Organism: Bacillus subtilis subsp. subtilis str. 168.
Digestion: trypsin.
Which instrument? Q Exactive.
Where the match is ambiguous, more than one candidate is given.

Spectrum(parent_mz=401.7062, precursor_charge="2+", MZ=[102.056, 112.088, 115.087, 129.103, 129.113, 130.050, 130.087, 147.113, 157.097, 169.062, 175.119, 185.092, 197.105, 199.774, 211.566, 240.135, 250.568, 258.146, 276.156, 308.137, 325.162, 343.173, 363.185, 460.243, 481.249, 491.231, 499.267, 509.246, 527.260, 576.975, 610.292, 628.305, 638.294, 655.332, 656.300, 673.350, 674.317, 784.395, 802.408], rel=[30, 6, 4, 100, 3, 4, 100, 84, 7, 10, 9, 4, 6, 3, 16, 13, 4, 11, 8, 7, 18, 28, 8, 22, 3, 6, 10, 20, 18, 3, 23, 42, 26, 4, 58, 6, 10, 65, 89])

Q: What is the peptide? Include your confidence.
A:
  EGRPSEK: secure, 99%

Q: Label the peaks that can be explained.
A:
* 102.056 = a(1)
* 112.088 = immonium R-NH3
* 129.103 = y(1)-H2O
* 129.113 = immonium R
* 130.087 = y(1)-NH3
* 147.113 = y(1)
* 157.097 = int. PS-CO
* 169.062 = b(2)-H2O
* 185.092 = int. PS
* 258.146 = y(2)-H2O
* 276.156 = y(2)
* 325.162 = b(3)-H2O
* 343.173 = b(3)
* 363.185 = y(3)
* 460.243 = y(4)
* 499.267 = a(5)
* 509.246 = b(5)-H2O
* 527.260 = b(5)
* 628.305 = a(6)
* 638.294 = b(6)-H2O
* 656.300 = b(6)
* 673.350 = y(6)
* 802.408 = precursor

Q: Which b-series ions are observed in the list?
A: b3, b5 and b6.

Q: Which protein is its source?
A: Polyribonucleotide nucleotidyltransferase (pnp, P50849), residues 81 to 87.

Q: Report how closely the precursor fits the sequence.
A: Against the calculated m/z of 401.7063, the error is -0.3 ppm.